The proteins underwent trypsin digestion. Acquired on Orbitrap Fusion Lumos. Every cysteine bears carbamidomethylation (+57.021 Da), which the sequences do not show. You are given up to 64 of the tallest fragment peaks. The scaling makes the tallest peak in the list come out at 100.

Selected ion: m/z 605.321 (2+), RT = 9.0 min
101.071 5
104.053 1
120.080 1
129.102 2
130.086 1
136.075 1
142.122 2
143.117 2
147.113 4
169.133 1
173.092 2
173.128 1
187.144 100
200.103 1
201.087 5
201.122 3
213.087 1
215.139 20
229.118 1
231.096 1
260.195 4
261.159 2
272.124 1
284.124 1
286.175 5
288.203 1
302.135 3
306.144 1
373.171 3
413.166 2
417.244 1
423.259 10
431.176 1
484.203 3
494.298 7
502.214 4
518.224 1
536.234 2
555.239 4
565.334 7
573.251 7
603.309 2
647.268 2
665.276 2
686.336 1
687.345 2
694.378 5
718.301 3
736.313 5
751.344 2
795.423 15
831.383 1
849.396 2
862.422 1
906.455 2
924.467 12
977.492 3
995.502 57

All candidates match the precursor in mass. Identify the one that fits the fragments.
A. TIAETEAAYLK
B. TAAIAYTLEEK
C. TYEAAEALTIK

A fits best. Matched b and y ions by option: 11 for A, 2 for B and 6 for C.

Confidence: 0.99
Fragment annotation:
ion	m/z
y1	147.113
y2	260.195
y3	423.259
y4	494.298
y5	565.334
y6	694.378
y7	795.423
y8	924.467
y9	995.502
b2	215.139
b3	286.175
y1-H2O	129.102
y1-NH3	130.086
y8-H2O	906.455
y9-H2O	977.492
a2	187.144
AE-CO internal	173.092
AE internal	201.087
ET-H2O internal	213.087
ET internal	231.096
EAA internal	272.124
AET-H2O internal	284.124
AET internal	302.135
AAY internal	306.144
TEAA internal	373.171
AETE internal	431.176
imm. Y	136.075